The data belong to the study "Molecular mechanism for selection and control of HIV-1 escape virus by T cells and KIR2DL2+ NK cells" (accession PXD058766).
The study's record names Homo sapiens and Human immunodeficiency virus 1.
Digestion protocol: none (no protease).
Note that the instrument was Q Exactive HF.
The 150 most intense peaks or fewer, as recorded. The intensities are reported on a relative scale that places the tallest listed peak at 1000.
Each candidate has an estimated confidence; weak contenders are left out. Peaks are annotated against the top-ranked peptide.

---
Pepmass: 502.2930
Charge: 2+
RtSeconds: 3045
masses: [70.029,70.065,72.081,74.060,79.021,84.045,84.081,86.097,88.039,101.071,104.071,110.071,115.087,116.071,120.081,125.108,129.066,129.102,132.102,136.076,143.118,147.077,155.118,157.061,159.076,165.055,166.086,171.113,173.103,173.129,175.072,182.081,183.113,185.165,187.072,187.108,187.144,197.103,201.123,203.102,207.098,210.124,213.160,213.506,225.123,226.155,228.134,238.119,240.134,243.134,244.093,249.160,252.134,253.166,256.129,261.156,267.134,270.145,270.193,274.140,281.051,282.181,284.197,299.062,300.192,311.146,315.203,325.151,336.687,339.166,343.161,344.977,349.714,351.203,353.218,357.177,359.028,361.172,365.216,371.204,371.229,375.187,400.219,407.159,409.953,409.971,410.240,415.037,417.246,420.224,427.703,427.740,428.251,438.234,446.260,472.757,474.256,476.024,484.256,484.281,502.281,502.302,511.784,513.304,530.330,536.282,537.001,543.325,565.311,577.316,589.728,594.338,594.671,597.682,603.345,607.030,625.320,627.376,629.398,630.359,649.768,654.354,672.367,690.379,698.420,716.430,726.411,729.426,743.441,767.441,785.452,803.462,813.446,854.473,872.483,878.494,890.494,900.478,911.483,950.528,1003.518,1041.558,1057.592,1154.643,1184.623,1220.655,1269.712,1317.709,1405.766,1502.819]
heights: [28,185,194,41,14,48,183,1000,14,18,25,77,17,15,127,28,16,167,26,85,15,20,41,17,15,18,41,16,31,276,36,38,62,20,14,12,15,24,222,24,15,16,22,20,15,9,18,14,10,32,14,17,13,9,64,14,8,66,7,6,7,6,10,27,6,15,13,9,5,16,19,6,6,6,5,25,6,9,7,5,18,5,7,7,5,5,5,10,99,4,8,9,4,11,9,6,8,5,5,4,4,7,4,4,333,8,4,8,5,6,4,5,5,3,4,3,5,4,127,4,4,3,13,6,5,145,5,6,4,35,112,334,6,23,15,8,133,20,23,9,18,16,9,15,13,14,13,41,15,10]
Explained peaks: 72.081 -> imm V; 84.045 -> imm E-H2O; 86.097 -> imm L/I; 132.102 -> y1; 147.077 -> int SS-CO; 157.061 -> int SS-H2O; 173.129 -> a2; 175.072 -> int SS; 183.113 -> b2-H2O; 185.165 -> int VI-CO; 187.108 -> int SV; 201.123 -> b2; 213.160 -> int VI; 243.134 -> y2-H2O; 256.129 -> int SSV-H2O; 270.145 -> b3-H2O; 270.193 -> int IR; 274.140 -> int SSV; 282.181 -> int SVI-H2O; 300.192 -> int SVI; 315.203 -> y5 2+; 349.714 -> y6-H2O 2+; 357.177 -> b4-H2O; 361.172 -> int SSSV; 375.187 -> b4; 400.219 -> y3-NH3; 417.246 -> y3; 427.740 -> b8-H2O 2+; 446.260 -> a5; 474.256 -> b5; 513.304 -> y4-NH3; 530.330 -> y4; 629.398 -> y5; 698.420 -> y6-H2O; 716.430 -> y6; 726.411 -> b7-NH3; 743.441 -> b7; 785.452 -> y7-H2O; 803.462 -> y7; 854.473 -> b8-H2O; 872.483 -> b8; 890.494 -> y8
Rank 1: LSSSVIREL, probability 99%
Mods: none; Intensity explained: 63%; Cleavages seen: 8 of 8; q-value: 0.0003